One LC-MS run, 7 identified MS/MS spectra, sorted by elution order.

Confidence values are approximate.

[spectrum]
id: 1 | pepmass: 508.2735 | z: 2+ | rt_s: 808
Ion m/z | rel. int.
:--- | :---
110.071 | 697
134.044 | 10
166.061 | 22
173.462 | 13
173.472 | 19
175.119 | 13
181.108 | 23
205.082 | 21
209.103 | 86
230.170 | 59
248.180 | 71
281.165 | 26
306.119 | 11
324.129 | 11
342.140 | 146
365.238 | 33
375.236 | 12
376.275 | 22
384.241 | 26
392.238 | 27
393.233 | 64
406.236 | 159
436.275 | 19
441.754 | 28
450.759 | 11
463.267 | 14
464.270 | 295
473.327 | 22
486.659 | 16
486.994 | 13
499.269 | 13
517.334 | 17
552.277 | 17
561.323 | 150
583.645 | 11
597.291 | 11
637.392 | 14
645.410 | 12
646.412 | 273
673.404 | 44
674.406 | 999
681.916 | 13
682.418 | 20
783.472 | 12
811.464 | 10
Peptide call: [+229.1629]-YAPIHAD (prob. 98%)
Modified residues: a TMT 6/10/11-plex tag on the N-terminus
Cleavages seen: 6 of 6
Peak labels:
imm H: 110.07
y1: 134.04
int HA-CO: 181.11
y2: 205.08
int HA: 209.10
tag ion: 230.17
y3-H2O: 324.13
y3: 342.14
a1: 365.24
b1: 393.23
b5++: 406.24
a2: 436.28
b6++: 441.75
b2: 464.27
precursor-H2O++: 499.27
y5: 552.28
b3: 561.32
a4: 646.41
b4: 674.41
a5: 783.47
b5: 811.46

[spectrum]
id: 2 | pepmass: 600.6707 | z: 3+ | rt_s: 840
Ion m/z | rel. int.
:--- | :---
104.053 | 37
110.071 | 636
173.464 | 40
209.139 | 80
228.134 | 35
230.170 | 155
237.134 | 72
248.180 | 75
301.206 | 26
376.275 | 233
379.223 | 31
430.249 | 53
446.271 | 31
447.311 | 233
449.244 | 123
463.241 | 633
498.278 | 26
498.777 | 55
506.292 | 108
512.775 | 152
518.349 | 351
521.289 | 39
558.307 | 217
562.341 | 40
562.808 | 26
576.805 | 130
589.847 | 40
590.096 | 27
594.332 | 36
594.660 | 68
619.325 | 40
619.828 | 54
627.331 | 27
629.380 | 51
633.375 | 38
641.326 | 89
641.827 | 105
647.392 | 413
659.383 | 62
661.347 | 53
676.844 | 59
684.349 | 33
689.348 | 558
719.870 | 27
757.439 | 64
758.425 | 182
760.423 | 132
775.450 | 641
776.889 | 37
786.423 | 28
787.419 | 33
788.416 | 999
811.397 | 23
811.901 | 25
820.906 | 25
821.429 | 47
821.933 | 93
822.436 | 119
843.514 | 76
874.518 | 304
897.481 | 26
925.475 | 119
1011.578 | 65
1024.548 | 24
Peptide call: [+229.1629]-AEQMVHVQEAAK[+229.1629] via the M+1 peak (prob. 99%)
Modified residues: a TMT 6/10/11-plex tag on the N-terminus and a TMT 6/10/11-plex tag on K12
Cleavages seen: 11 of 11
Peak labels:
imm M: 104.05
imm H: 110.07
int VH-CO: 209.14
int VQ: 228.13
tag ion: 230.17
int VH: 237.13
b1: 301.21
y1: 376.28
y5-H2O++: 379.22
b2: 430.25
y2: 447.31
b6++: 463.24
y7++: 506.29
b7++: 512.78
y3: 518.35
b3: 558.31
b8++: 576.81
precursor-H2O+++: 594.33
precursor-NH3+++: 594.66
y4-H2O: 629.38
b9++: 641.33
b9++ iso1: 641.83
y4: 647.39
b10++: 676.84
b4: 689.35
y5-H2O: 757.44
y5-NH3: 758.43
a5: 760.42
y5: 775.45
b5: 788.42
y6: 874.52
a6: 897.48
b6: 925.48
y7: 1011.58
b7: 1024.55

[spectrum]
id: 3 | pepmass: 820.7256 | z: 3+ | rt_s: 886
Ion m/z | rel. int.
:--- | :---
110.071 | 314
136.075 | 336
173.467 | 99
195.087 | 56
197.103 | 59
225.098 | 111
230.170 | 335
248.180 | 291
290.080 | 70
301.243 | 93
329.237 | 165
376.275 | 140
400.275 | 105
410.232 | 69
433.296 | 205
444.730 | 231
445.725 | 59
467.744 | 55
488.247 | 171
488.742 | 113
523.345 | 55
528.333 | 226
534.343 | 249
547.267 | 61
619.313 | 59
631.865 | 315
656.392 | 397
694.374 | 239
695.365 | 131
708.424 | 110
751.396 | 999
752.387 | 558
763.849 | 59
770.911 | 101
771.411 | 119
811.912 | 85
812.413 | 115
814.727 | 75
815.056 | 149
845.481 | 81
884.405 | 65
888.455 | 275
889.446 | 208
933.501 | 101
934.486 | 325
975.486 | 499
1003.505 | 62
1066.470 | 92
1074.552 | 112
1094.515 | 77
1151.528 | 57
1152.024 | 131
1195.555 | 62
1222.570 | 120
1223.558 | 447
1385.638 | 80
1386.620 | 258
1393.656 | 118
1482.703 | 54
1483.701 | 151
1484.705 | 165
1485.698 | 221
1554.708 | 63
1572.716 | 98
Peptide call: [+229.1629]-VAQQYN[+0.9840]C[+57.0215]EYVSHGC[+57.0215]TGK[+229.1629] (prob. 99%)
Modified residues: a TMT 6/10/11-plex tag on the N-terminus, deamidation on N6, carbamidomethylation on C7, carbamidomethylation on C14 and a TMT 6/10/11-plex tag on K17
Cleavages seen: 15 of 16
Peak labels:
imm H: 110.07
imm Y: 136.08
int HG: 195.09
int SH-CO: 197.10
int SH: 225.10
tag ion: 230.17
int C[+57.0215]E: 290.08
a1: 301.24
b1: 329.24
y1: 376.28
b2: 400.28
y2: 433.30
y6++: 444.73
y7++: 488.25
b3: 528.33
y3: 534.34
y9++: 619.31
b4: 656.39
y4: 694.37
y5: 751.40
y11++: 763.85
precursor-H2O+++: 814.73
precursor-NH3+++: 815.06
y6: 888.46
b6: 934.49
y7: 975.49
y16++: 1066.47
y8: 1074.55
b7: 1094.52
a8: 1195.56
b8: 1223.56
b9: 1386.62
b10: 1485.70
b11-H2O: 1554.71
b11: 1572.72

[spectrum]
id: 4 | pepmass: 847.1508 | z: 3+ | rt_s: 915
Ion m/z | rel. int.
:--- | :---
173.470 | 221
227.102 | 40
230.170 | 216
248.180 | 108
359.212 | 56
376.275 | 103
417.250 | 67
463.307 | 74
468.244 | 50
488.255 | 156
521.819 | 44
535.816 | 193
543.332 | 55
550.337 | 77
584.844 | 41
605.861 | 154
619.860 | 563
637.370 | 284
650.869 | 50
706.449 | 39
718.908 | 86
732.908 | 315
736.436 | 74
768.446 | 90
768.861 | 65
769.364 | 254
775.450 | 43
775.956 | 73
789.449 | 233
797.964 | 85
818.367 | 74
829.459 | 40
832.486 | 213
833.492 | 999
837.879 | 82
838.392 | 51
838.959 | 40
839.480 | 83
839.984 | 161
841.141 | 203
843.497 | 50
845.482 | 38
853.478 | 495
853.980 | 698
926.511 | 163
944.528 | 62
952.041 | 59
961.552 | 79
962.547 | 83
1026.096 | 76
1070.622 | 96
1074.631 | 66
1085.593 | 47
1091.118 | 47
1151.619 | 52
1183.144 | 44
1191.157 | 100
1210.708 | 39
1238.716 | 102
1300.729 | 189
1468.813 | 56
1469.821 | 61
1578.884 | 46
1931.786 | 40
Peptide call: [+229.1629]-EEPK[+229.1629]QPAPELQPVSSSK[+229.1629] via the M+1 peak (prob. 99%)
Modified residues: a TMT 6/10/11-plex tag on the N-terminus, a TMT 6/10/11-plex tag on K4 and a TMT 6/10/11-plex tag on K17
Cleavages seen: 12 of 16
Peak labels:
int EP: 227.10
tag ion: 230.17
b1: 359.21
y1: 376.28
y6++: 417.25
y2: 463.31
int PELQ: 468.24
b2: 488.26
b5++: 535.82
y3: 550.34
b7++: 619.86
y4: 637.37
y10++: 650.87
b9++: 732.91
y5: 736.44
b10++: 789.45
y6: 833.49
precursor-NH3+++: 841.14
b11++: 853.48
b11++ iso1: 853.98
y7-NH3: 944.53
y7: 961.55
y15++: 1026.10
b5: 1070.62
y8: 1074.63
b7: 1238.72
y10: 1300.73
y12: 1468.81
y12 iso1: 1469.82

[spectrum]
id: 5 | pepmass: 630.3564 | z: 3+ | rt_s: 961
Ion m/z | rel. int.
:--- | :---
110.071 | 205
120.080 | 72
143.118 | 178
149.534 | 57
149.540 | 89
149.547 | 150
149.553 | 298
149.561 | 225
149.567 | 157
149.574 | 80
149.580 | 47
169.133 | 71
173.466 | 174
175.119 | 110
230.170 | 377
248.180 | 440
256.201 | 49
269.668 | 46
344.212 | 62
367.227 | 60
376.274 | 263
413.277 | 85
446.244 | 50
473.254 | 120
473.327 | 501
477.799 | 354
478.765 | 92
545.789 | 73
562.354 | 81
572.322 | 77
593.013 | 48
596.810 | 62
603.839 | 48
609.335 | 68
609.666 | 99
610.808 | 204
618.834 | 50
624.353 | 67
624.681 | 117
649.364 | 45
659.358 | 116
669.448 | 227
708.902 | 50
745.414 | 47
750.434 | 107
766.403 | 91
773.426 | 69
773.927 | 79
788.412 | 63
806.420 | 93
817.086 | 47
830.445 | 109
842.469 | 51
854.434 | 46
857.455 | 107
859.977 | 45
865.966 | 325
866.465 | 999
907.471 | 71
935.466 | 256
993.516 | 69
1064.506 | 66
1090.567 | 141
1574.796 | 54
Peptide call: [+229.1629]-NEVSFEERPVPK[+229.1629] (prob. 99%)
Modified residues: a TMT 6/10/11-plex tag on the N-terminus and a TMT 6/10/11-plex tag on K12
Cleavages seen: 10 of 11
Peak labels:
imm F: 120.08
tag ion: 230.17
b1: 344.21
y1: 376.27
y5++: 413.28
b2: 473.25
y2: 473.33
y6++: 477.80
b3: 572.32
b8++: 610.81
precursor-H2O+++: 624.35
precursor-NH3+++: 624.68
b4: 659.36
y4: 669.45
y10++: 708.90
y11++: 773.43
y11++ iso1: 773.93
b5-H2O: 788.41
b5: 806.42
a6: 907.47
b6: 935.47
b7: 1064.51

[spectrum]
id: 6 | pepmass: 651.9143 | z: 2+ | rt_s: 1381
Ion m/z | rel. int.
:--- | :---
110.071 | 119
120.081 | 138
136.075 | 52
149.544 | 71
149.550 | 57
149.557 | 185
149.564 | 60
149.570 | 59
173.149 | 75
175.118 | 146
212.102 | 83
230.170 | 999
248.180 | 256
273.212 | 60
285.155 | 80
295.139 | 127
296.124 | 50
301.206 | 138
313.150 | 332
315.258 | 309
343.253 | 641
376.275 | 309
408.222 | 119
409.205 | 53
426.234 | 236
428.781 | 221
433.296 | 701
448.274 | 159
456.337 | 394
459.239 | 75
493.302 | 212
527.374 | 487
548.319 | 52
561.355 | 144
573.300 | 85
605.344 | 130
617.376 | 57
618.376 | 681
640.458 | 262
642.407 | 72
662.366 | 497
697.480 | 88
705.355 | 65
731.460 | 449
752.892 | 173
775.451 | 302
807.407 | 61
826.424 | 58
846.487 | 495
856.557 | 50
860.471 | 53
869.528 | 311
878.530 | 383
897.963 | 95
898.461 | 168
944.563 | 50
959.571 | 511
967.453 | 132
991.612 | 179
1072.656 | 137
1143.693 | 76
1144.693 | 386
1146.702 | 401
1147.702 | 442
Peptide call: [+229.1629]-IIALGGDGK[+229.1629] via the M+1 peak (prob. 99%)
Modified residues: a TMT 6/10/11-plex tag on the N-terminus and a TMT 6/10/11-plex tag on K9
Cleavages seen: 8 of 8
Peak labels:
tag ion: 230.17
a1: 315.26
b1: 343.25
y1: 376.28
y2: 433.30
b2: 456.34
b3: 527.37
y3: 548.32
y4: 605.34
b4: 640.46
precursor-H2O++: 642.41
y5: 662.37
b5: 697.48
y6: 775.45
y7: 846.49
b7: 869.53
y8: 959.57

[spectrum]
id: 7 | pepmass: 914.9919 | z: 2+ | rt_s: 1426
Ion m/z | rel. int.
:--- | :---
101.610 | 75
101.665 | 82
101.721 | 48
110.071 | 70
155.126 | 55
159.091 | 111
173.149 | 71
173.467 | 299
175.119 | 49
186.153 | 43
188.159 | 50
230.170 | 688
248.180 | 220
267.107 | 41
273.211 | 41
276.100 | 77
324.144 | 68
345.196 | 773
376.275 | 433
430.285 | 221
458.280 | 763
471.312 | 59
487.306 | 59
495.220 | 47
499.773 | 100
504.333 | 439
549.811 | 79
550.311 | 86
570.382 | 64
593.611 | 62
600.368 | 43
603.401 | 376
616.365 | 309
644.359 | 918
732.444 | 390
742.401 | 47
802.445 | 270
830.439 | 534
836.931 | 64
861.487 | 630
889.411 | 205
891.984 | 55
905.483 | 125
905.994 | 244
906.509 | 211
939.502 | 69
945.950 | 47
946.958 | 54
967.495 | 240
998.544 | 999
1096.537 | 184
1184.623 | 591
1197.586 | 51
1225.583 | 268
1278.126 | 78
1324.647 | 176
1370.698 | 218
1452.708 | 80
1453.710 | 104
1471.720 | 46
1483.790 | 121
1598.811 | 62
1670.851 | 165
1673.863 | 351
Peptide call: [+229.1629]-DLWWHEEVQK[+229.1629] via the M+1 peak (prob. 99%)
Modified residues: a TMT 6/10/11-plex tag on the N-terminus and a TMT 6/10/11-plex tag on K10
Cleavages seen: 9 of 9
Peak labels:
imm H: 110.07
imm W: 159.09
tag ion: 230.17
int HE: 267.11
int WH: 324.14
b1: 345.20
y1: 376.28
a2: 430.29
b2: 458.28
y2-NH3: 487.31
int HEEV: 495.22
y6++: 499.77
y2: 504.33
y3: 603.40
a3: 616.37
b3: 644.36
y4: 732.44
y9++: 742.40
a4: 802.45
b4: 830.44
y5: 861.49
precursor-H2O++: 905.48
a5: 939.50
b5: 967.50
y6: 998.54
b6: 1096.54
y7: 1184.62
a7: 1197.59
b7: 1225.58
b8: 1324.65
y8: 1370.70
b9: 1452.71
b9 iso1: 1453.71
y9: 1483.79

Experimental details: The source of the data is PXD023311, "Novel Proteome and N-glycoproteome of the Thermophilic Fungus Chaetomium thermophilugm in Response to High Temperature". The analysed material came from Thermochaetoides thermophila. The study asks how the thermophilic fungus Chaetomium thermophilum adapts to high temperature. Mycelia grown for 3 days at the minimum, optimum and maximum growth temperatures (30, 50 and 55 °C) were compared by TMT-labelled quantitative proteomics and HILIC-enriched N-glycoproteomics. Sample details: strain: CGMCC 3.17990; material: mycelium; medium: CCM medium; time: 3 days growth; temperature: 30, 50 and 55 °C mixed in one TMT set; fraction: 13. Proteolysis was carried out with trypsin. Fragmentation by HCD; spectra measured on Q Exactive Plus.